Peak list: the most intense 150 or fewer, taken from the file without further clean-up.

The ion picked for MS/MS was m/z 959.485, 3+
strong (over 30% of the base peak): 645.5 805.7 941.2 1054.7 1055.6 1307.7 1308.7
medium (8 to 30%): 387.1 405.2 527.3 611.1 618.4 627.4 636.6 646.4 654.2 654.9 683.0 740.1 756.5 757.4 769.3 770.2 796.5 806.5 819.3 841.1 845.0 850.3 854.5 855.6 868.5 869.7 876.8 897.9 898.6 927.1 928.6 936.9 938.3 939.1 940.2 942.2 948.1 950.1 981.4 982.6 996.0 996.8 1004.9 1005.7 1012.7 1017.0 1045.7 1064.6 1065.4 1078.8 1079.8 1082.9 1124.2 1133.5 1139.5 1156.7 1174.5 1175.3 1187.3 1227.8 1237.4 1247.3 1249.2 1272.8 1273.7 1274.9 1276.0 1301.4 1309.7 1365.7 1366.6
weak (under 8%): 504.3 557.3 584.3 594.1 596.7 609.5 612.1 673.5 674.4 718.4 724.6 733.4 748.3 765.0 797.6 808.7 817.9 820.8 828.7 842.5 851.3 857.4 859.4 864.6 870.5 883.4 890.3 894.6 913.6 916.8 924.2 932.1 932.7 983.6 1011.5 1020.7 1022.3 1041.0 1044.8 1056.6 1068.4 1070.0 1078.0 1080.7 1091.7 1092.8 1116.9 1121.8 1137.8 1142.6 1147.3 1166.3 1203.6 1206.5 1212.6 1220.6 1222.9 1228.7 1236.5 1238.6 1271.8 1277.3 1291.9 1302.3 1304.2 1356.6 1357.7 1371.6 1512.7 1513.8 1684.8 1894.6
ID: KAALSIGNVKPLGDM(ox)PEGTIVC(triox)NVEEK
Assignment confidence: probable, 85%
PTMs: oxidation on M15 and trioxidation on C22 | Molecular formula: C121H206N32O44S2 | Explained intensity: 28% | Cleavages seen: 17 of 26
Fragment assignments:
387.1: y(3)-H2O
405.2: y(3)
504.3: y(4)
584.3: b(6)
618.4: y(5)
683.0: b(14)++
756.5: b(15)++
769.3: y(6)
770.2: y(6) isotope
850.3: y(7)-H2O
854.5: b(9)
855.6: b(9) isotope
868.5: y(7)
869.7: b(17)++ or y(24)+++
897.9: b(18)++
948.1: y(17)++
981.4: y(8)
982.6: b(10)
983.6: b(10) isotope
996.0: b(20)-H2O++
1004.9: b(20)++
1045.7: b(21)-H2O++
1054.7: b(21)++
1064.6: y(9)-H2O
1065.4: y(9)-NH3
1139.5: y(10)
1147.3: y(21)++
1187.3: b(23)++
1203.6: y(22)++
1227.8: b(24)-H2O++
1247.3: y(23)++
1301.4: b(25)++
1365.7: y(12) or b(26)++
1512.7: y(13)
1513.8: y(13) isotope
1684.8: y(15)

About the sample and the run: The analysed material came from Chlamydomonas reinhardtii. Recorded for this sample: run type: fraction series; strain: UTEX 2337 (cell wall-less); material: whole cells; extract: nuclear extract (CelLytic PN kit); method: size exclusion fractionation (BioSep-SEC-s4000), Orbitrap Fusion; fraction: 14. The digest was prepared with trypsin. The fragment scans are low resolution (about ±0.5 m/z).